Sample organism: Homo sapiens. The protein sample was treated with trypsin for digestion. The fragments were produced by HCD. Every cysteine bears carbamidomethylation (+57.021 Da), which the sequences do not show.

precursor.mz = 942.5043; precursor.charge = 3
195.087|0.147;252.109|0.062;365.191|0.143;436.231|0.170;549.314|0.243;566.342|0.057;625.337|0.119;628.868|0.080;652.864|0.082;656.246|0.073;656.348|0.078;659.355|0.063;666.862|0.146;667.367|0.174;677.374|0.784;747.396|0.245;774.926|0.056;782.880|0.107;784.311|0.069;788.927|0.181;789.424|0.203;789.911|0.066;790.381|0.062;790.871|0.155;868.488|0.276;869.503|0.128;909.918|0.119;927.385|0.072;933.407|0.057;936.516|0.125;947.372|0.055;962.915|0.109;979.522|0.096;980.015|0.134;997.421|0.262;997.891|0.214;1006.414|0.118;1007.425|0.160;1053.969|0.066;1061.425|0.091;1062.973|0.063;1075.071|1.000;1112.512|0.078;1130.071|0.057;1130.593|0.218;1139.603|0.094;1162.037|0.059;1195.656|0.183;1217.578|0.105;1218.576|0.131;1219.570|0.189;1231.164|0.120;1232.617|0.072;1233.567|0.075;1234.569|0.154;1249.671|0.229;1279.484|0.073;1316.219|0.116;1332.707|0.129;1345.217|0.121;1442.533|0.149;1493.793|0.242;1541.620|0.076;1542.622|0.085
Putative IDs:
#1 HGGLALQPGPPGLHPFPFHPSLGPLER: 90%
Mods: none
Bond coverage: 10 of 26
Taxon: Homo sapiens
Observed mass: 2824.491 Da
Peak identities:
b2	195.09
b3	252.11
b4	365.19
b5	436.23
b6	549.31
y11²⁺	625.34
b7-H2O	659.36
b14²⁺	666.86
b14²⁺+i	667.37
b7	677.37
y13²⁺	747.40
b16²⁺	788.93
b16²⁺+i	789.42
y8	868.49
b19²⁺	979.52
y20²⁺	1075.07
y21-NH3²⁺	1130.59
b13	1195.66
y23²⁺	1231.16
y11	1249.67
y25²⁺	1316.22
b14	1332.71
y13	1493.79